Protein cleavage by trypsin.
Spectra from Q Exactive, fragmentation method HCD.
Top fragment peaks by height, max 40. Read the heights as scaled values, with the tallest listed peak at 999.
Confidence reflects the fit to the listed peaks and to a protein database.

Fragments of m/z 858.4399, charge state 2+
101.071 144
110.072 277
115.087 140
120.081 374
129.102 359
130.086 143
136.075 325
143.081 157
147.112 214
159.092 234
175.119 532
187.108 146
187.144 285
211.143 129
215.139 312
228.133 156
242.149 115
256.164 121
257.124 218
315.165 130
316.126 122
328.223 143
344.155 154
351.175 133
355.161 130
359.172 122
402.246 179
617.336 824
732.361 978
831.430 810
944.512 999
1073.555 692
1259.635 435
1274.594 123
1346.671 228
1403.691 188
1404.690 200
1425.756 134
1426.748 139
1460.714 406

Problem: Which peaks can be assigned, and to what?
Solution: 175.119 is y1 +R | 402.246 is y4 +GAV | 617.336 is y6 +SQ | 732.361 is y7 +D | 831.430 is y8 +V | 944.512 is y9 +L | 1073.555 is y10 +E | 1259.635 is y11 +W | 1346.671 is y12 +S | 1403.691 is y13 +G | 1460.714 is y14 +G | 143.081 is b2 +AA | 256.164 is b3 +I | 115.087 is a2 | 228.133 is internal IGG | 242.149 is internal AIG | 257.124 is internal QGA | 315.165 is internal IGGS | 316.126 is internal WE | 344.155 is internal SQGA | 101.071 is immonium Q | 159.092 is immonium W | 1404.690 is y13 M+1

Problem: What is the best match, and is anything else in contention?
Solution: AAIGGSWELVDSQGAVR
Confidence: 99%